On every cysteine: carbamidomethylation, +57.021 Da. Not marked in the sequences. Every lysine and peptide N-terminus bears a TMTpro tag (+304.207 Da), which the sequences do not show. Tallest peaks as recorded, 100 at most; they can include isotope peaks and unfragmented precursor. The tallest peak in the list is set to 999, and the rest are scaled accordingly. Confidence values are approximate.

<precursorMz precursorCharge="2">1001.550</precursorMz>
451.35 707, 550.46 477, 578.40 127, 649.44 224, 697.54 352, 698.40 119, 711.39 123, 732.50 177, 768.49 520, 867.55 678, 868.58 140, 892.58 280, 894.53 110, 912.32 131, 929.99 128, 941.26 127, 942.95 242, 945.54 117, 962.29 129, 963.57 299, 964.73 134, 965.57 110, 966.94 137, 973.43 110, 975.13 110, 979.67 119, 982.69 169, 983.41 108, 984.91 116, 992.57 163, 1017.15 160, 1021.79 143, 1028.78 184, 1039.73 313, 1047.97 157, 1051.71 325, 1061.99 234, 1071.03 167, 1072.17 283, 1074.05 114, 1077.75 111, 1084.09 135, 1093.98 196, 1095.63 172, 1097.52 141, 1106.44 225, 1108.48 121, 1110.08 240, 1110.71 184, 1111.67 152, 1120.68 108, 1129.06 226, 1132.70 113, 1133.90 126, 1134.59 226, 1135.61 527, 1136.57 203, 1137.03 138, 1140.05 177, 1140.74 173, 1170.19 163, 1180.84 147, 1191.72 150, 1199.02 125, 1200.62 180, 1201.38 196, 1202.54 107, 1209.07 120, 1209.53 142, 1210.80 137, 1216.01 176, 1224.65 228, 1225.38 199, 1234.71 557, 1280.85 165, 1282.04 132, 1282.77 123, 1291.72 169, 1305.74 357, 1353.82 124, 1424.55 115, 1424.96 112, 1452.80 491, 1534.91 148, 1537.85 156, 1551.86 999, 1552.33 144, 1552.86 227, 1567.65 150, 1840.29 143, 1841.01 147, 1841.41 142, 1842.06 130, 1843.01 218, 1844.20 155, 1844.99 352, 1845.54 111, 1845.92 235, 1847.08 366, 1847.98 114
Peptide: CLAENAGDVAFVK (almost certain, 99%)
Modified residues: only the fixed ones
Formula: C76[13C]14H146N18[15N]4O26S
Share of listed intensity explained: 43%
Order taken from the database: none
Ions assigned: y1 = 451.35 | y2 or a2 = 550.46 | b2 = 578.40 | b3 = 649.44 | y3 = 697.54 | y3 13C = 698.40 | y4 = 768.49 | y5 = 867.55 | y5 13C = 868.58 | b5 = 892.58 | b6-H2O = 945.54 | b6 = 963.57 | b6 13C = 964.73 | y6 = 982.69 | y7 = 1039.73 | y8 = 1110.71 | y8 13C = 1111.67 | b8 = 1135.61 | b8 13C = 1136.57 | y9 = 1224.65 | b9 = 1234.71 | b10 = 1305.74 | y10 = 1353.82 | y11 = 1424.96 | b11 = 1452.80 | b12-NH3 = 1534.91 | y12 = 1537.85 | b12 = 1551.86

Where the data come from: The sample comes from Macaca mulatta. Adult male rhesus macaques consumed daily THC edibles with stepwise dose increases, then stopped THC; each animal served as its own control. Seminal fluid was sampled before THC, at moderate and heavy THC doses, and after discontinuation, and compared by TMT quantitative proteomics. Sample details: run type: fraction series; material: seminal fluid; mixed conditions: pre-THC, moderate THC, heavy THC and post-discontinuation samples plus pooled reference. Digest: trypsin. The data come from Orbitrap Fusion. Fragment m/z values are accurate only to about 0.5.